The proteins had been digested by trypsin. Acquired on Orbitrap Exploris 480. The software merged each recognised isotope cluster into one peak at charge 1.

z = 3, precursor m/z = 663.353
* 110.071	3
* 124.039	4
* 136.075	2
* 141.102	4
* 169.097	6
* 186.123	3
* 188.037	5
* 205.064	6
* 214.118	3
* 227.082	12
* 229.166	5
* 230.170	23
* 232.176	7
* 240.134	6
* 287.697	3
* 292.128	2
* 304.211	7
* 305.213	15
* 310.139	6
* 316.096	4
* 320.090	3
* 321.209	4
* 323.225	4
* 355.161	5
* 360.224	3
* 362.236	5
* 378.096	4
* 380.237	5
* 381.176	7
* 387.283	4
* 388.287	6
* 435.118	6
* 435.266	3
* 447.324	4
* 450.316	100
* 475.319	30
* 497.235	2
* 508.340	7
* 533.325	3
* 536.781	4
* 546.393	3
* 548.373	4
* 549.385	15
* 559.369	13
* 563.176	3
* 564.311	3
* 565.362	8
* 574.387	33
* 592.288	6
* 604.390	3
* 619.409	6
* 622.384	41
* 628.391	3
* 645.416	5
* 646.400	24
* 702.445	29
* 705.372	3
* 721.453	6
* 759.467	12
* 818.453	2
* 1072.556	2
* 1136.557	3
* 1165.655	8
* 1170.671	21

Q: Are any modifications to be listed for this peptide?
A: Yes, the peptide is modified: a TMTpro tag on the N-terminus, oxidation on M6 and a TMTpro tag on K14.

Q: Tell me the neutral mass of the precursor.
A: By the relation M = (m/z − 1.00728) × 3, M is 1987.037 Da.

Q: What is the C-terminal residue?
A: K = lysine.

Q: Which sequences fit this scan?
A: (+304.21)-GIVQGM(+15.99)DDMVGGGK(+304.21) [95%]; or (+304.21)-GIVQGMDDM(+15.99)VGGGK(+304.21) [5%]
The doubt is over which residue is modified.

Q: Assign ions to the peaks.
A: 508.340 = y2+; 565.362 = y3+; 622.384 = y4+; 721.453 = y5+; 362.236 = b1+; 475.319 = b2+; 574.387 = b3+; 702.445 = b4+; 759.467 = b5+; 1136.557 = b8+; 1072.556 = b8-CH4SO+; 447.324 = a2+; 546.393 = a3+; 214.118 = int. VGG; 320.090 = int. GM(+15.99)D; 378.096 = int. M(+15.99)DD; 435.118 = int. GM(+15.99)DD; 305.213 = cleaved tag